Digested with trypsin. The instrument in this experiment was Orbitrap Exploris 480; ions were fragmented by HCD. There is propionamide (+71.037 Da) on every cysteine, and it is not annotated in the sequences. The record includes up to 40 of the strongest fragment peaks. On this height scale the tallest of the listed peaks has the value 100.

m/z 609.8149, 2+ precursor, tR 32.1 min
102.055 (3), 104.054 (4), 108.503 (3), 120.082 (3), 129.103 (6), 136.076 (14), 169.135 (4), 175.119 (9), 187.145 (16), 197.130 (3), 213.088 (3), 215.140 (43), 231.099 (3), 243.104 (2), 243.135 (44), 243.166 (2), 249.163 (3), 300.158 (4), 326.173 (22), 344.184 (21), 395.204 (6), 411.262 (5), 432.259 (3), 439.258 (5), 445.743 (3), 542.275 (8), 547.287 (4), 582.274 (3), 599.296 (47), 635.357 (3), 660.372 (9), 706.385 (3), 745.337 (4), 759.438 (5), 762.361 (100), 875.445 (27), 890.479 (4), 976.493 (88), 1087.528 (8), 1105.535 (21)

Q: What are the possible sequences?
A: IETIYGFGYR - 99%

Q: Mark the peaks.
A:
102.055 → immonium E
120.082 → immonium F
136.076 → immonium Y
175.119 → y1
213.088 → internal-ET-H2O
215.140 → a2
231.099 → internal-ET
243.135 → b2
326.173 → b3-H2O
344.184 → b3
395.204 → y3
439.258 → b4-H2O
542.275 → y4
582.274 → y5-NH3
599.296 → y5
745.337 → y6-NH3
762.361 → y6
875.445 → y7
976.493 → y8
1087.528 → y9-H2O
1105.535 → y9

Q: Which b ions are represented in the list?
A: b2 and b3.

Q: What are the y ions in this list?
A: y1, y3, y4, y5, y6, y7, y8 and y9.

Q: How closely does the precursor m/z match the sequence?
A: Error in ppm: +5.9 (calculated m/z 609.8113).

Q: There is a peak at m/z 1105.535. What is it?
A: m/z 1105.535 is assigned as y9, that is, the last 9 residues (ETIYGFGYR), charge 1+.